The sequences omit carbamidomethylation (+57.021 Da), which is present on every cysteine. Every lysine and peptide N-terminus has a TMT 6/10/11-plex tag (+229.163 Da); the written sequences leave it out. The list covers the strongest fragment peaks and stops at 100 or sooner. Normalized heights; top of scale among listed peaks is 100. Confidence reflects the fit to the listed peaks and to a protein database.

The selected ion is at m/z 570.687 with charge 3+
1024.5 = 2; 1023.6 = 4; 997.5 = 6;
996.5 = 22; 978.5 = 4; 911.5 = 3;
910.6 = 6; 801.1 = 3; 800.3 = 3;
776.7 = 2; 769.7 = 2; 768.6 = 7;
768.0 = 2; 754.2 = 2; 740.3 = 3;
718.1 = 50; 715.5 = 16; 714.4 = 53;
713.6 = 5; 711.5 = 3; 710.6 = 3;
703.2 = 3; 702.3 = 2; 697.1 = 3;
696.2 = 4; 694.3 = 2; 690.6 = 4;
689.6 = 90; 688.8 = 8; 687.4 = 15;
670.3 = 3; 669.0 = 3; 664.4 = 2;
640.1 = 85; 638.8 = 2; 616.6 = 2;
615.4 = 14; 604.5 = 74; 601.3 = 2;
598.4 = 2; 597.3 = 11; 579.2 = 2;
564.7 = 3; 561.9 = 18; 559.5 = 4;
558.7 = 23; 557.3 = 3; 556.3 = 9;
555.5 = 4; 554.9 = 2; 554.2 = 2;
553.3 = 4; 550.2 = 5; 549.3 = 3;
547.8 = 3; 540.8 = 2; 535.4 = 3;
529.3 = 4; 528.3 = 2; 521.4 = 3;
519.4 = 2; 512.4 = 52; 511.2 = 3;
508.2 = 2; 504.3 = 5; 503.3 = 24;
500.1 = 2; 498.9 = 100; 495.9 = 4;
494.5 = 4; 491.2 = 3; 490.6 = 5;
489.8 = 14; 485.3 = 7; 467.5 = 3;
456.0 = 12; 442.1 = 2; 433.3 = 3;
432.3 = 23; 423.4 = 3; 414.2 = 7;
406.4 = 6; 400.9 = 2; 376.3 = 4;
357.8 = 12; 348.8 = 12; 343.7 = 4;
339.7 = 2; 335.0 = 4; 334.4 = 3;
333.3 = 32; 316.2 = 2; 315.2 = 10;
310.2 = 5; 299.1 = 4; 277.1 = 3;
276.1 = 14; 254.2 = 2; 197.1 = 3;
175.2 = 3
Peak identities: 175.2 y1, 276.1 y2, 315.2 y3-H2O, 333.3 y3, 357.8 b5++, 432.3 y4, 433.3 y4 isotope, 456.0 b7++, 489.8 y10-H2O++, 498.9 y10++, 503.3 y5, 504.3 y5 isotope, 512.4 b8++, 528.3 b3, 556.3 y6-H2O, 597.3 b4-H2O, 604.5 b10++, 615.4 b4, 616.6 b4 isotope, 640.1 b11++, 687.4 y7, 689.6 b12++, 714.4 b5, 715.5 b5 isotope, 718.1 b13++, 910.6 b7, 911.5 b7 isotope, 996.5 y10, 997.5 y10 isotope, 1023.6 b8, 1024.5 b8 isotope
Peptide matches:
1) ALNSVPVIIAAVGTR, probability 99%
Modifications: only the fixed ones
Molecular formula: C74[13C]4H137N20[15N]O21
Theoretical neutral mass: 1709.0402 Da
From protein: Rho-related BTB domain-containing protein 3 (RHOBTB3, O94955)
Residues: 122-136
Order taken from the database: A1-N3, P6-V7, I9-A10

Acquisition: This one is from Homo sapiens. Experimental condition: material: cells (streptavidin-enriched proximity-labeled proteins); genotype: doxycycline-inducible AT1R-APEX overexpression; extract: biotin-streptavidin enrichment; method: TMT multiplexed labeling, Orbitrap. The digestion used trypsin. Fragmentation = CID. The fragment scans are low resolution (about ±0.5 m/z).